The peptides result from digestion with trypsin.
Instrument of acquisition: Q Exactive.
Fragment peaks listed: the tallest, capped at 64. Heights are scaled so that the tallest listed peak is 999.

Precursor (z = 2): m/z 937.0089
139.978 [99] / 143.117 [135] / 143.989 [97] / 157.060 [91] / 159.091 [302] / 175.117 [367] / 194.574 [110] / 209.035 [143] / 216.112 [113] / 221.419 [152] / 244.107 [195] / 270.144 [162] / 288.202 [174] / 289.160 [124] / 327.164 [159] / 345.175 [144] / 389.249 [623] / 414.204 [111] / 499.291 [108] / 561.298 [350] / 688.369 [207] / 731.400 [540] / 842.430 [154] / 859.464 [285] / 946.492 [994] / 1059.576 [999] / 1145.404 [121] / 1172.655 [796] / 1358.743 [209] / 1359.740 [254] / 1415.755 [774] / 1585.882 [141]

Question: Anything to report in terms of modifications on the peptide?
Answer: No modifications to list.

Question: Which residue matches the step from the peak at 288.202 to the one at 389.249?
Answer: The spacing comes out at 101.047. That corresponds to threonine (T), residue mass 101.048.

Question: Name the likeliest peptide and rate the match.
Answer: SSIGLGWLLSQGIGDTLR
Posterior probability: 99%

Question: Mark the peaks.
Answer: y10 at 1059.576, y9 at 946.492, y11 at 1172.655, y13 at 1415.755, y3 at 389.249, y7 at 731.400, y1 at 175.117, y5 at 561.298, immonium W at 159.091, y8 at 859.464, y12 iso1 at 1359.740, y12 at 1358.743, internal-GW at 244.107, y2 at 288.202, b3-H2O at 270.144, b4-H2O at 327.164, y8-NH3 at 842.430, b4 at 345.175, y15 at 1585.882, internal-GW-CO at 216.112, b2-H2O at 157.060

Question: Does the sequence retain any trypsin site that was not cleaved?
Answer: Missed sites: 0.